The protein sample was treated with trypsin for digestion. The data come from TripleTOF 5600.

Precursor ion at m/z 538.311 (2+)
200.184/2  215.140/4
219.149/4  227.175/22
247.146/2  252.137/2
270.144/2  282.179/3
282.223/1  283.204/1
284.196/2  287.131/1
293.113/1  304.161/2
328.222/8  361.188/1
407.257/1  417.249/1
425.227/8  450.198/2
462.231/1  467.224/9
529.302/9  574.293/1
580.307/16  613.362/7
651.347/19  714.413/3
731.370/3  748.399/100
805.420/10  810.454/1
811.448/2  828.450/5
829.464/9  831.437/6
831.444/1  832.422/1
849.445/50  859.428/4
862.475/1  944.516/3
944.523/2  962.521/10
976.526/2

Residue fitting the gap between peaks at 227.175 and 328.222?
Spacing 101.047 -> threonine (T), residue mass 101.048.

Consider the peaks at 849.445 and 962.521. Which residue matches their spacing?
Subtraction gives 113.076, which matches the residue mass of leucine or isoleucine (L/I) (113.084).

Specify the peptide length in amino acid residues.
9 residues.

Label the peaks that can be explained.
304.161 y2 +ER; 467.224 y3 +Y; 580.307 y4 +I; 651.347 y5 +A; 748.399 y6 +P; 849.445 y7 +T; 425.227 y7 2+; 962.521 y8 +L; 227.175 b2 +IL; 328.222 b3 +T; 287.131 y2-NH3; 450.198 y3-NH3; 731.370 y6-NH3; 831.437 y7-H2O; 832.422 y7-NH3; 944.523 y8-H2O; 529.302 precursor-H2O 2+; 215.140 int(LT); 270.144 int(TPA); 282.179 int(PAI); 293.113 int(YE)

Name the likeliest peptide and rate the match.
ILTPAIYER
How sure: 99%
Likely also present: VFNTPEVLR (2+, m/z 537.80): 247.146 b2; 361.188 b3; 462.231 b4; 613.362 y5; 714.413 y6; 828.450 y7